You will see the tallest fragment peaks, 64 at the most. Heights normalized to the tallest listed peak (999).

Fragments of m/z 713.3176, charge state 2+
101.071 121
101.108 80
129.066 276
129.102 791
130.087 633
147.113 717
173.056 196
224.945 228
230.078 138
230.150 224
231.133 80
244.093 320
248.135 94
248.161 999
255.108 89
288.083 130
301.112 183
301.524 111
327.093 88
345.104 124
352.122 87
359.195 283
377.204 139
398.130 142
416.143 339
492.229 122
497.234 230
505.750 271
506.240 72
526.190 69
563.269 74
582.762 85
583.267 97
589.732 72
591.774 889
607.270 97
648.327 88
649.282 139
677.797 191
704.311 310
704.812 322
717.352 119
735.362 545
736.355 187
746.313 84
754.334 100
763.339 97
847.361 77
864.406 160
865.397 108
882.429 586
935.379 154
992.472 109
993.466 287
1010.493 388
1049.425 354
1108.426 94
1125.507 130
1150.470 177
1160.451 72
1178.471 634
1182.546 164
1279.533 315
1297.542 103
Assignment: AGDGDQFSRDETK
Match probability: 0.99
Next best: none
Modifications: none; Chemical formula: C57H88N18O25; Calculated mass: 1424.6168 Da; Precursor error: +2.7 ppm; Intensity explained: 89%; Protein match: LPXTG cell wall anchor domain-containing protein (OGH68_01680, A0ABY6I0D8); Residues: 105-117; Observed mass: 1424.621 Da
Peak annotations: 248.16 is y_2 | 591.77 is y_10++ | 129.10 is y_1-H2O | 147.11 is y_1 | 1178.47 is b_11 | 130.09 is y_1-NH3 | 882.43 is y_7 | 735.36 is y_6 | 1010.49 is y_8 | 1049.43 is b_10 | 416.14 is b_5 | 704.81 is p-NH3++ | 244.09 is b_3 | 1279.53 is b_12 | 704.31 is p-H2O++ | 993.47 is y_8-NH3 | 359.20 is y_3-H2O | 129.07 is b_2 | 505.75 is y_8++ | 497.23 is y_8-NH3++ | 230.15 is y_2-H2O | 173.06 is GD internal | 677.80 is y_12++ | 301.11 is b_4 | 1150.47 is a_11 | 1182.55 is y_10 | 864.41 is y_7-H2O | 398.13 is b_5-H2O | 649.28 is y_11++ | 377.20 is y_3 | 230.08 is GDG internal | 288.08 is DGD internal | 1125.51 is y_9 | 345.10 is GDGD internal | 492.23 is y_4 | 101.07 is a_2 | 717.35 is y_6-H2O | 992.47 is y_8-H2O | 865.40 is y_7-NH3 | 1297.54 is y_11 | 583.27 is y_10-NH3++ | 648.33 is y_5 | 582.76 is y_10-H2O++ | 101.11 is imm K | 231.13 is y_2-NH3 | 563.27 is y_9++ | 1160.45 is b_11-H2O | 589.73 is b_11++ | 506.24 is FSRD internal | 526.19 is b_6-H2O

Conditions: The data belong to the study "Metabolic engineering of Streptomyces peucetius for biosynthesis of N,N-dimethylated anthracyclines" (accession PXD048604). Source species: Streptomyces peucetius subsp. caesius. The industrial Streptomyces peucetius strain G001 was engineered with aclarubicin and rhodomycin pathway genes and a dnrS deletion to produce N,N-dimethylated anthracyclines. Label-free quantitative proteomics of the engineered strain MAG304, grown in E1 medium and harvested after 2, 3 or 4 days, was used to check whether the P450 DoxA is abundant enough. Peptides were generated by digestion with trypsin. Instrument and fragmentation method: Q Exactive HF, HCD.